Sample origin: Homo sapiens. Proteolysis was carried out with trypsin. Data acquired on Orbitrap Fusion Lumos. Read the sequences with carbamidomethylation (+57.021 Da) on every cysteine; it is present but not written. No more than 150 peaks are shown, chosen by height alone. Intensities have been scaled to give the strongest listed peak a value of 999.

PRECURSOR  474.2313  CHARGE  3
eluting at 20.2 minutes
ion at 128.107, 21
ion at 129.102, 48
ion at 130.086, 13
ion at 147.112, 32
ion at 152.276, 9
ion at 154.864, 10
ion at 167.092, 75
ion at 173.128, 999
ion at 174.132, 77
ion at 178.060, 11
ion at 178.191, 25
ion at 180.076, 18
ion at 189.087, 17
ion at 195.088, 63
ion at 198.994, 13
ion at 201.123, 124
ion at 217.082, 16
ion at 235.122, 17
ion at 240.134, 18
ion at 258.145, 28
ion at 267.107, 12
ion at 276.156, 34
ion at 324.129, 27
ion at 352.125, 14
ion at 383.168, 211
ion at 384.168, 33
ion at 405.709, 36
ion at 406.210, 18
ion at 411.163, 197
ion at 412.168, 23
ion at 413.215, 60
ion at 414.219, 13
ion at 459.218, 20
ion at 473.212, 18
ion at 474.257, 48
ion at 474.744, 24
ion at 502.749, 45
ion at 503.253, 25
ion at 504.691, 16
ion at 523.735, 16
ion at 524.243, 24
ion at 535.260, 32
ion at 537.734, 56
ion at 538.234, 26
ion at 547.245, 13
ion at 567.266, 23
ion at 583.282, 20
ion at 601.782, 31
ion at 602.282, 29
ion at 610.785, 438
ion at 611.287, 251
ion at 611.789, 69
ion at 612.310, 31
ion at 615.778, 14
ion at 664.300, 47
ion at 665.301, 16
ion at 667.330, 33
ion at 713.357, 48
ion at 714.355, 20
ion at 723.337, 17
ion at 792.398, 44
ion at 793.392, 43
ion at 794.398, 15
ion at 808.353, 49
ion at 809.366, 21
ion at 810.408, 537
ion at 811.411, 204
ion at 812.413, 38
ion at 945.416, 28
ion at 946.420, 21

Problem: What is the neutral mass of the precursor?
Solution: Take the m/z, subtract 1.00728, multiply what remains by 3, and you get 1419.672 Da.

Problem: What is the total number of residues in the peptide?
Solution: Number of residues: 13.

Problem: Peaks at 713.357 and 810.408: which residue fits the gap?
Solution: The match is proline (P): gap 97.051, residue mass 97.053.

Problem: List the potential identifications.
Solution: SLSEGHPTAQHEK - very high

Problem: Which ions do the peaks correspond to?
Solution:
y1 147.112
y2 276.156
y3 413.215
y5 612.310
y6 713.357
y7 810.408
y7^2 405.709
y9^2 502.749
y10^2 567.266
y11^2 610.785
y12^2 667.330
b2 201.123
b8 809.366
y1-H2O 129.102
y1-NH3 130.086
y2-H2O 258.145
y4-NH3 524.243
y7-H2O 792.398
y11-H2O^2 601.782
a2 173.128
internal GH-CO 167.092
internal SE-CO 189.087
internal GH 195.088
internal SE 217.082
internal HE 267.107
internal EGH 324.129
internal SEGH 411.163
internal PTAQH 535.260
internal PTAQHE 664.300
a2+i 174.132
y7^2+i 406.210
internal SEGH+i 412.168
y3+i 414.219
y9^2+i 503.253
y11-H2O^2+i 602.282
y11^2+i 611.287
y11^2+2i 611.789
internal PTAQHE+i 665.301
y6+i 714.355
y7+i 811.411
y7+2i 812.413

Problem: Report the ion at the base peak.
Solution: Peak m/z 173.128 -> a2: the first 2 residues (SL), charge 1+, minus CO.